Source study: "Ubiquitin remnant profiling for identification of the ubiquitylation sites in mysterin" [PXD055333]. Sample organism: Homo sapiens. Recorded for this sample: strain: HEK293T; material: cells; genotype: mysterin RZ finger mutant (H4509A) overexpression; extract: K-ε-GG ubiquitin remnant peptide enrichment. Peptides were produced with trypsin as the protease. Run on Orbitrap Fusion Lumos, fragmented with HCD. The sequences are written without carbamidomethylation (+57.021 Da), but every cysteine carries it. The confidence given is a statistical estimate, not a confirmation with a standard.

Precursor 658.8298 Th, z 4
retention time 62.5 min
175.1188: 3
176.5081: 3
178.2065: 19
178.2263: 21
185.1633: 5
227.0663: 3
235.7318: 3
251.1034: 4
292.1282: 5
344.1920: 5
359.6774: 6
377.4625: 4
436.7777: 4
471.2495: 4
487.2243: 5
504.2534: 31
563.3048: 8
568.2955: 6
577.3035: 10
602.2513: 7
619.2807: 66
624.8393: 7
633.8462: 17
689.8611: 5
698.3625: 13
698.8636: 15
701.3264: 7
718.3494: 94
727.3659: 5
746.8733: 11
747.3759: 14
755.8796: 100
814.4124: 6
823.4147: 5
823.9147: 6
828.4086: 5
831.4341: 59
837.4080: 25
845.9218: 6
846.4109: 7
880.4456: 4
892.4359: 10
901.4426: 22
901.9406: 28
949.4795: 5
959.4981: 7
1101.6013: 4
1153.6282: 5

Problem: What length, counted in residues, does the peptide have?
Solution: The peptide has 22 residues.

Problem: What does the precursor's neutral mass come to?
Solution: 2631.290 Da, obtained as 4 × (m/z − 1.00728).

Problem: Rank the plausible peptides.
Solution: {"K[+114.0429]TATQTGHTLLEDYQIVDNSQR": "almost certain, 99%"}

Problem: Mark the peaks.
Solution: 175.1188 [y1]; 292.1282 [int(YQ)]; 344.1920 [b2]; 359.6774 [y6^2]; 471.2495 [y8-H2O^2]; 487.2243 [y4-NH3]; 504.2534 [y4]; 568.2955 [b10-H2O^2]; 577.3035 [b10^2]; 602.2513 [y5-NH3]; 619.2807 [y5]; 624.8393 [b11-H2O^2]; 633.8462 [b11^2]; 689.8611 [b12-NH3^2]; 698.3625 [b12^2]; 698.8636 [b12^2 M+1]; 701.3264 [y6-NH3]; 718.3494 [y6]; 727.3659 [b6-H2O]; 746.8733 [b13-H2O^2]; 747.3759 [b13-NH3^2]; 755.8796 [b13^2]; 814.4124 [y7-NH3]; 828.4086 [b14-H2O^2]; 831.4341 [y7]; 837.4080 [b14^2]; 892.4359 [b15-H2O^2]; 901.4426 [b15^2]; 901.9406 [b15^2 M+1]; 949.4795 [b16-NH3^2]; 959.4981 [y8]

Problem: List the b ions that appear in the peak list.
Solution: b2, b10, b11, b12, b13, b14 and b15.

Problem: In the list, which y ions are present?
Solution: y1, y4, y5, y6, y7 and y8.

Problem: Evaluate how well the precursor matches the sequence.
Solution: Theory gives m/z 658.8295; the error is then +0.5 ppm.

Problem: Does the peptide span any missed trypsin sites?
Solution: None present.